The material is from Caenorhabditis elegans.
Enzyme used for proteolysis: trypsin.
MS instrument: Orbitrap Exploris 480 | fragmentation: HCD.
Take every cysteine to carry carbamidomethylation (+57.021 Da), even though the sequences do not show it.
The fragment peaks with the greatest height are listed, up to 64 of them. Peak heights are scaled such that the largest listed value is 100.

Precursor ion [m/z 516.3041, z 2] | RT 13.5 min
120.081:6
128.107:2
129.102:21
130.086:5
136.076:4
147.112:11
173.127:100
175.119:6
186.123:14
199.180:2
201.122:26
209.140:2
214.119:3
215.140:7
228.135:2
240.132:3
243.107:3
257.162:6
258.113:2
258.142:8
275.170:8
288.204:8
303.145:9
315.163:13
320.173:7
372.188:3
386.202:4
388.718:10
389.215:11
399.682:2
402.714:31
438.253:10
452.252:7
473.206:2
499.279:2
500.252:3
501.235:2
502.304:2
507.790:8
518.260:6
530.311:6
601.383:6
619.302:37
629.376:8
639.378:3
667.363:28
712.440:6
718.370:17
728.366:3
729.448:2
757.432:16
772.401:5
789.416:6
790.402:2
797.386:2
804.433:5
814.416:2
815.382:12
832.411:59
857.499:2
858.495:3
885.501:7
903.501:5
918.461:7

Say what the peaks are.
147.112 [y1], 275.170 [y2], 502.304 [y4], 712.440 [y6], 320.173 [b2], 530.311 [b4], 629.376 [b5], 757.432 [b6], 885.501 [b7], 129.102 [y1-H2O], 130.086 [y1-NH3], 257.162 [y2-H2O], 258.142 [y2-NH3], 386.202 [y3-NH3], 303.145 [b2-NH3], 601.383 [a5], 729.448 [a6], 857.499 [a7], 507.790 [prec-NH3²⁺], 136.076 [imm. Y]

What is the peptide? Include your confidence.
1) YRPLVQQK [98%]

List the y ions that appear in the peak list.
y1, y2, y4 and y6.

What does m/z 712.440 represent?
That peak, m/z 712.440, is y6: the last 6 residues (PLVQQK), charge 1+.